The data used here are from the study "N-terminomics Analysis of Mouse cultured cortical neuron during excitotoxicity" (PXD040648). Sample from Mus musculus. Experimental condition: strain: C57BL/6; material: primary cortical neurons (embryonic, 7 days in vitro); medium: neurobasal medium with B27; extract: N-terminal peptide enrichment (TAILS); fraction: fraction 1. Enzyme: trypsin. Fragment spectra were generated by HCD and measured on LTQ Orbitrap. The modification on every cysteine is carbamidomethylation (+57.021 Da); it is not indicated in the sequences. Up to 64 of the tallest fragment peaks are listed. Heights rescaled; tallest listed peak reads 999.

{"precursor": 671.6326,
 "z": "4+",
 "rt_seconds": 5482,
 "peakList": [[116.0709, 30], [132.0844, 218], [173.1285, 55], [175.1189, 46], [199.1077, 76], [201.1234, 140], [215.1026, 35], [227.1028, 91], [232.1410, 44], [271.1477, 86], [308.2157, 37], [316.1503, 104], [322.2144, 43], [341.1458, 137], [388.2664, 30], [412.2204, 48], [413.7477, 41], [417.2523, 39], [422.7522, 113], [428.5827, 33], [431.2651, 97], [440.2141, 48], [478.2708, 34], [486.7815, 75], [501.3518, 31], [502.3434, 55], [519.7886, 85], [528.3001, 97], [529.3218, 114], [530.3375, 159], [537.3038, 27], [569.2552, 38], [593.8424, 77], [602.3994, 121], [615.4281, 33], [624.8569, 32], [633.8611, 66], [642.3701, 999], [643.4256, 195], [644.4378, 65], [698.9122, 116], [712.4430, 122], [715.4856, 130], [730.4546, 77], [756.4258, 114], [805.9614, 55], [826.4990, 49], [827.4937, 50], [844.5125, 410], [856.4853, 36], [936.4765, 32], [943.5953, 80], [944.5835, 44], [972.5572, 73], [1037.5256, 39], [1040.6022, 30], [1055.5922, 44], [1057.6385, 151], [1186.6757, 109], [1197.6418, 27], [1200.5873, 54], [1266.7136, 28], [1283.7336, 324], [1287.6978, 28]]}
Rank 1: (me2)-MK(me2)TILSNQTVDIPENVEITLK(me2)GR
ID confidence: probable
Next best: n/a
Molecular formula: C118H207N31O37S
Calculated monoisotopic mass: 2682.4990 Da
Precursor mass error: +0.9 ppm
Explained intensity: 81%
Bond coverage: 19 of 22
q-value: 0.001
Observed mass: 2682.501 Da
Ion assignments: 132.0844 (a1), 173.1285 (internal LS-CO), 175.1189 (y1), 199.1077 (internal PE-CO), 201.1234 (internal LS), 215.1026 (internal VD), 227.1028 (internal PE), 232.1410 (y2), 316.1503 (internal TVD), 322.2144 (b5^2+), 341.1458 (internal PEN), 388.2664 (y3), 413.7477 (b7-H2O^2+), 417.2523 (b3), 422.7522 (b7^2+), 428.5827 (y11^3+), 440.2141 (internal PENV), 478.2708 (b8-NH3^2+), 486.7815 (b8^2+), 501.3518 (y4), 502.3434 (a4), 528.3001 (b9-H2O^2+), 529.3218 (y9^2+), 530.3375 (b4), 537.3038 (b9^2+), 569.2552 (internal PENVE), 593.8424 (y10^2+), 602.3994 (y5), 615.4281 (a5), 633.8611 (y11-NH3^2+), 642.3701 (y11^2+), 643.4256 (b5), 698.9122 (y12^2+), 712.4430 (b6-H2O), 715.4856 (y6), 730.4546 (b6), 756.4258 (y13^2+), 805.9614 (y14^2+), 827.4937 (y7-NH3), 856.4853 (y15^2+), 943.5953 (y8), 972.5572 (b8), 1040.6022 (y9-NH3), 1055.5922 (b9-H2O), 1057.6385 (y9), 1186.6757 (y10), 1266.7136 (y11-NH3), 1283.7336 (y11), 1287.6978 (b11)